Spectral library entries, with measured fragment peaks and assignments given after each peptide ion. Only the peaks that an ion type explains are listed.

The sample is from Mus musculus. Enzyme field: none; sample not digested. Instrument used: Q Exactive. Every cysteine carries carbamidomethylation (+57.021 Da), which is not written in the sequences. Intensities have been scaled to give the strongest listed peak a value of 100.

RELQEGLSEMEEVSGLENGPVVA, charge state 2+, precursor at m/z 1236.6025
1759.834[26.9] y17
1530.711[100.0] b13
1431.631[72.4] b12
1302.592[38.5] b11
1142.522[28.0] b21++
1044.467[30.8] b19++
1042.500[40.6] b9
826.437[50.4] b7
656.331[23.8] b5
556.306[28.6] y6
527.291[24.3] b4
442.263[28.4] y5
385.242[33.8] y4
101.070[24.2] imm Q
Certainty: near certain

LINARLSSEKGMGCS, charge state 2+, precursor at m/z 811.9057
1517.773[20.7] b14
1509.704[19.9] y14
1396.618[50.1] y13
1357.714[24.7] b13
1300.706[40.3] b12
1169.665[58.7] b11
1151.649[33.2] b11-H2O
1112.641[100.0] b10
984.550[55.1] b9
639.255[20.4] y6
568.359[18.6] b5
511.162[16.9] y5
266.081[21.5] y2
227.175[17.0] b2
199.180[47.0] a2
133.043[14.5] imm C(cam)
102.055[13.8] imm E
Certainty: near certain

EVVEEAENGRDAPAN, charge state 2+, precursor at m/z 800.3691
1371.612[7.0] y13
1300.572[24.1] b12 isotope
1299.579[18.8] b12
1255.525[8.6] y12-NH3
1228.545[12.8] b11
1143.510[19.0] y11
1126.472[16.5] y11-NH3
1014.459[30.2] y10
943.422[25.3] y9
926.400[11.2] y9-NH3
814.381[20.8] y8
797.359[7.7] y8-NH3
700.337[35.8] y7
683.310[10.3] y7-NH3
457.232[7.5] b4
439.220[8.1] b4-H2O
358.162[22.3] internal VEE
328.187[15.2] b3
310.176[21.6] b3-H2O
301.150[79.5] y3
284.123[13.7] y3-NH3
259.092[16.8] internal EE
241.081[7.9] internal EE-H2O
229.118[100.0] b2
211.107[13.9] b2-H2O
201.123[67.4] a2
201.087[7.1] internal EA
169.097[48.0] internal AP
141.102[13.8] internal AP-CO
133.061[19.7] y1
102.055[8.5] a1
Certainty: near certain